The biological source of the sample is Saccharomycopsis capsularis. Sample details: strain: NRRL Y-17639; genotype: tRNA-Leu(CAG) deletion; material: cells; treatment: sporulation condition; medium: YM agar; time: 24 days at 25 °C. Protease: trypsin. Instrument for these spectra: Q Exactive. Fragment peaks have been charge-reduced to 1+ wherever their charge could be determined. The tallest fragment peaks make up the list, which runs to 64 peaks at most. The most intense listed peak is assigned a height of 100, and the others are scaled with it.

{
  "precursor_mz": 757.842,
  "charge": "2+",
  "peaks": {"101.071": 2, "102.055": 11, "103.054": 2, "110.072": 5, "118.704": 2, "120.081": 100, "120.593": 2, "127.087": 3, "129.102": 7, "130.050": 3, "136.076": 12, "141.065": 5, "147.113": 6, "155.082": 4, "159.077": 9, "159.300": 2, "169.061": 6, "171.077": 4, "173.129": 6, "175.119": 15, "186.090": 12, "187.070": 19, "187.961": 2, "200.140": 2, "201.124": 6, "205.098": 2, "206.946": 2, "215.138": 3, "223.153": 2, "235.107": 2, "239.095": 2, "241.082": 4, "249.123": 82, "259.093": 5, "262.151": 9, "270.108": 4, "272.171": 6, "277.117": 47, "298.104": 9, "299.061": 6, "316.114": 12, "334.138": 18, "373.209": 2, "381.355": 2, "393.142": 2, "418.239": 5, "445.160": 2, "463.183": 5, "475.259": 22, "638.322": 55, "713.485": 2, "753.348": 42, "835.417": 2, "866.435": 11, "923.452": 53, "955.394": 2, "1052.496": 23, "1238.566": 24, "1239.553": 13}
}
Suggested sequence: no confident match